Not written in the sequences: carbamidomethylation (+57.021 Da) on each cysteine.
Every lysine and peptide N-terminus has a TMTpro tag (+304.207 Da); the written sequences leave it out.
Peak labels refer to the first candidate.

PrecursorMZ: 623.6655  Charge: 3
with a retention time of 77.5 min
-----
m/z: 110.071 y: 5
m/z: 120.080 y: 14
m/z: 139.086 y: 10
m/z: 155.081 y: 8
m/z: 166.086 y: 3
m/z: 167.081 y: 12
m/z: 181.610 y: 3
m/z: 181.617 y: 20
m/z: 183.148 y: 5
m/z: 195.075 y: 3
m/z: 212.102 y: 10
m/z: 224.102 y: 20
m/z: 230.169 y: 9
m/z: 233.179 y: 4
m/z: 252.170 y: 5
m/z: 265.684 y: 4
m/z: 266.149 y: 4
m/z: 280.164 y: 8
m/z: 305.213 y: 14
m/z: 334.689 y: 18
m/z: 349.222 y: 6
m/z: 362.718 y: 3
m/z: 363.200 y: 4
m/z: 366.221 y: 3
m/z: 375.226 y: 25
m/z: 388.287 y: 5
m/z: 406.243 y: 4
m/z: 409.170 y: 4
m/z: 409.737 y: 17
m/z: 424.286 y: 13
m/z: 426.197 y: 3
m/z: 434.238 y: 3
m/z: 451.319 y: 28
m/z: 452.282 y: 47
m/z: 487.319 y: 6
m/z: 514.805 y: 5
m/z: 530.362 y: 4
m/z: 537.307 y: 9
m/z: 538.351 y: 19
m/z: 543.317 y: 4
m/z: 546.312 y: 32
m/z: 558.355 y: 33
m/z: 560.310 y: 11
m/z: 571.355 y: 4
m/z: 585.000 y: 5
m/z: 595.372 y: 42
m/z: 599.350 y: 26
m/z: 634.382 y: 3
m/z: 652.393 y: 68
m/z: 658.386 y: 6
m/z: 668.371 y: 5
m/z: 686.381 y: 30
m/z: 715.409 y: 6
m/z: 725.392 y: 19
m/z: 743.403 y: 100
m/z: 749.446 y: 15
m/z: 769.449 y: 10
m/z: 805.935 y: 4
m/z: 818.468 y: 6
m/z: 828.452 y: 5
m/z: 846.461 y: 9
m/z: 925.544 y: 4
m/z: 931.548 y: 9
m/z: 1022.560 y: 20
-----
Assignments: 120.080 Imm-F, 155.081 GP internal, 212.102 PGG internal, 305.213 intact tag, 366.221 y5-H2O++, 375.226 y5++, 409.737 y6-H3PO4++, 424.286 a1, 451.319 y1, 452.282 b1, 514.805 y8-H3PO4++, 538.351 y2, 543.317 y9-H3PO4++, 571.355 a2, 595.372 y3, 599.350 b2, 634.382 y4-H2O, 652.393 y4, 658.386 a3, 668.371 b3-H2O, 686.381 b3, 715.409 a4, 725.392 b4-H2O, 743.403 b4, 749.446 y5, 818.468 y6-H3PO4, 931.548 y7-H3PO4, 1022.560 b7-H3PO4
Leading candidate: FFSGPLS[Phospho]PGGSK
Certainty: very high, 99%
Molecular formula: C71[13C]14H132N15[15N]4O25P; Calculated mass: 1867.9730 Da; Mass error: +0.9 ppm; Bonds covered: 9 of 11; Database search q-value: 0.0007; From protein: Actin remodeling regulator NHS (NHS, Q6T4R5); Protein positions: 1040-1051; Taxon: Homo sapiens; Measured neutral mass: 1867.975 Da; Residues the ladder does not order: P5-S7

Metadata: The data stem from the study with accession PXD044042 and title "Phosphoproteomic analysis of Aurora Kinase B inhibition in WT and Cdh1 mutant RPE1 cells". The sample under study is from Homo sapiens. The digesting enzyme was trypsin. Instrument: Orbitrap Eclipse; fragmentation: HCD.